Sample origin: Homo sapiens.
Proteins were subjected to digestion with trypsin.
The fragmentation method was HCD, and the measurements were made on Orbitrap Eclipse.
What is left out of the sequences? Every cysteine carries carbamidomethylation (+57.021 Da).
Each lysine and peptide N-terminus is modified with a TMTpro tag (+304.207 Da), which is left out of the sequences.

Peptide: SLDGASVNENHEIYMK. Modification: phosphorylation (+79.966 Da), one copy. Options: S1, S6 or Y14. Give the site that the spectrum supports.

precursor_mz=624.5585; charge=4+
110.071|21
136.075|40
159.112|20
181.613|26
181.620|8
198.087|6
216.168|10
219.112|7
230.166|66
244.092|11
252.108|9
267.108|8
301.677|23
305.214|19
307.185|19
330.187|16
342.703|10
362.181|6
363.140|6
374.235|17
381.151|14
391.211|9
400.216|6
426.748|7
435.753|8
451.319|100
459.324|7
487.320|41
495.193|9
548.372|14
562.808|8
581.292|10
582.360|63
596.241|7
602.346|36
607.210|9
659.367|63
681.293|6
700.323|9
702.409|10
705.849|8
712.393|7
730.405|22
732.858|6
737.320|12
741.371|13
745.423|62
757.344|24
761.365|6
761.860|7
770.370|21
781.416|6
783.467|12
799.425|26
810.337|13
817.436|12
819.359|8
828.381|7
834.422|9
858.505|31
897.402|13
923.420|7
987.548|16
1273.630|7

Fits S1, not S6: b3+ at 700.323, b4+ at 757.344 and y11++ at 834.422. The site that agrees with y3+ at 745.423, b4+ at 757.344 and y4+ at 858.505 is S1 and not Y14. Localized to S1: S[Phospho]LDGASVNENHEIYMK.

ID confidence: 99%
Assignments: 110.071 H immonium; 136.075 Y immonium; 244.092 internal-NE; 252.108 internal-NH; 267.108 internal-HE; 305.214 whole tag; 363.140 internal-ENH-H2O; 381.151 internal-ENH; 451.319 y1+; 487.320 b2-H3PO4+; 495.193 internal-NENH; 562.808 y6++; 582.360 y2+; 602.346 b3-H3PO4+; 659.367 b4-H3PO4+; 700.323 b3+; 705.849 b11-H3PO4++; 730.405 b5-H3PO4+; 732.858 y9-NH3++; 741.371 y9++; 745.423 y3+; 757.344 b4+; 770.370 b12-H3PO4++; 817.436 b6-H3PO4+; 819.359 b12++; 828.381 b5+; 834.422 y11++; 858.505 y4+; 897.402 b6-H2O+; 987.548 y5+; 1273.630 b10-H3PO4+